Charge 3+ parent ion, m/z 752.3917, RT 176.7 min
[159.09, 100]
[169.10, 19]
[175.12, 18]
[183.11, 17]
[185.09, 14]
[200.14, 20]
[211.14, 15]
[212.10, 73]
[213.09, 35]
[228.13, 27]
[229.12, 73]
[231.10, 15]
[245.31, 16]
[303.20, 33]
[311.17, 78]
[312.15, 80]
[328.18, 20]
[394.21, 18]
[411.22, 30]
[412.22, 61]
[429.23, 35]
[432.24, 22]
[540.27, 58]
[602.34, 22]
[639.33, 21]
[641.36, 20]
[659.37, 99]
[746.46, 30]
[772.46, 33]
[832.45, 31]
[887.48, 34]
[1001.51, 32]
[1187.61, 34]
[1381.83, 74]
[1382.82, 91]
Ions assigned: 159.09 -> imm W; 659.37 -> y7; 312.15 -> b3-H2O; 311.17 -> internal VPN; 212.10 -> internal PN; 229.12 -> internal VE; 540.27 -> b5-H2O; 213.09 -> b2-H2O; 429.23 -> b4; 1187.61 -> y11; 887.48 -> y9; 772.46 -> y8; 303.20 -> y3; 1001.51 -> y10; 411.22 -> b4-H2O; 228.13 -> internal IGG; 602.34 -> y6; 432.24 -> y4; 639.33 -> b6-H2O; 641.36 -> y7-H2O; 328.18 -> internal VVE; 231.10 -> b2
Call: ETVVEVPNVTWNDIGGLEGVK, confident
Mods: none
Monoisotopic mass: 2254.1481 Da
Precursor mass error: +2.3 ppm
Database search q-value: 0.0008
Observed mass: 2254.153 Da
Order not shown by the fragments: E1-T2, E5-T10, G16-L17, G19-K21

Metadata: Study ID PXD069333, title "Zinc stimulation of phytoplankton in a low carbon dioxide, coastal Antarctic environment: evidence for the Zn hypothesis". Shipboard incubation experiments with natural coastal Antarctic phytoplankton communities tested whether zinc, iron and vitamin B12 limit growth. Seawater was amended with iron, zinc, B12, combinations, or the iron chelator desferrioxamine B, and the biomass was analysed by metaproteomics to detect zinc and iron stress proteins. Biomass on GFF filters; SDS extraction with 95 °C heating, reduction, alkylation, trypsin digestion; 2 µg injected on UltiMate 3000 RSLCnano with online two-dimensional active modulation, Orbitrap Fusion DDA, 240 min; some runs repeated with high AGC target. The protease used was trypsin. Instrument for these spectra: Orbitrap Fusion.